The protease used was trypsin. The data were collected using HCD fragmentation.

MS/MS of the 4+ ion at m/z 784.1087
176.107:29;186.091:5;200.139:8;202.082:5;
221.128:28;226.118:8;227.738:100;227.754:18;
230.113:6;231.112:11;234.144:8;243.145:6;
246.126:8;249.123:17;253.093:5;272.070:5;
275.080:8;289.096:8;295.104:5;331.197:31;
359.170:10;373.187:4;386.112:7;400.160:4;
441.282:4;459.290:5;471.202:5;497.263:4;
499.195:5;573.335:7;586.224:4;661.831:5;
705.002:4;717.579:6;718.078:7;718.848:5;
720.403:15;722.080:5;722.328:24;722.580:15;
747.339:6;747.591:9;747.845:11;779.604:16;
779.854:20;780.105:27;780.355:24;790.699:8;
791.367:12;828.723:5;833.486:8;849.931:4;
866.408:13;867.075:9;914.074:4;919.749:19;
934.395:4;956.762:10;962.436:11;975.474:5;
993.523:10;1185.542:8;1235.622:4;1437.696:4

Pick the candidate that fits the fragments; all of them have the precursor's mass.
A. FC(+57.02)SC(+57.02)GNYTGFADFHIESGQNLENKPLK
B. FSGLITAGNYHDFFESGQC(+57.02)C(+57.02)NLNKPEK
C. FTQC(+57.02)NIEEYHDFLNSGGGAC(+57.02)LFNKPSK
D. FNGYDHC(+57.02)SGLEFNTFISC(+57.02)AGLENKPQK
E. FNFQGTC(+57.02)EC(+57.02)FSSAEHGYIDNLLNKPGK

Answer: C

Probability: 0.99
Fragment assignments: y2+ +SK at 234.144; y3+ +P at 331.197; y4+ +K at 459.290; y5+ +N at 573.335; y6+ +F at 720.403; y7+ +L at 833.486; y8+ +C(+57.02) at 993.523; y8++ at 497.263; y12+ at 1235.622; y13++ +S at 661.831; y14++ +N at 718.848; y21++ at 1185.542; y21+++ at 790.699; y23+++ +NI at 866.408; y24+++ +C(+57.02) at 919.749; y25+++ +Q at 962.436; y25++++ at 722.080; y26++++ +T at 747.339; b2+ +FT at 249.123; y4-H2O+ at 441.282; b2-H2O+ at 231.112; b3-H2O+ at 359.170; a2+ at 221.128; precursor-H2O++++ at 779.604; precursor-NH3++++ at 779.854; int SGG at 202.082; int GAC(+57.02) at 289.096; int HDF at 400.160; y26++++ iso1 at 747.591; y26++++ iso2 at 747.845; precursor-NH3++++ iso1 at 780.105; precursor-NH3++++ iso2 at 780.355